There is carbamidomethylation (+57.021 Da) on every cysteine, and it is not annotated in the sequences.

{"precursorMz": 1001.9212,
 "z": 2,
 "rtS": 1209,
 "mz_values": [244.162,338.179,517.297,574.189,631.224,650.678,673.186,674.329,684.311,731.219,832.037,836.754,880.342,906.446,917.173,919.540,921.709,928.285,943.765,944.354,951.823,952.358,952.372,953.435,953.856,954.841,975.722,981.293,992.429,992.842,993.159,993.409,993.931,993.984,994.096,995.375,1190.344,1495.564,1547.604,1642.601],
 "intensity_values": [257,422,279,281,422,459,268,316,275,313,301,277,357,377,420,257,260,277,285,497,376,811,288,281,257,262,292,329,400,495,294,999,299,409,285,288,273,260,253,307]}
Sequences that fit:
1. QEEEDRDS(ph)PGPQVPDPK, probability 60%
Peak annotations:
244.162,y2+
631.224,b5+
1547.604,b13+
880.342,b15++
993.409,precursor-NH3++

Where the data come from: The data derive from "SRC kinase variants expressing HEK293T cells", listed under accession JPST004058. Origin (species): Homo sapiens. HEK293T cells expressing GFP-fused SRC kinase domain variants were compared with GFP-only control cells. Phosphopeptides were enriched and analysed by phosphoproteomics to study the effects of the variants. Experimental condition: strain: HEK293T; material: cell lysate; extract: TiO2 phosphopeptide enrichment. Proteins were subjected to digestion with trypsin.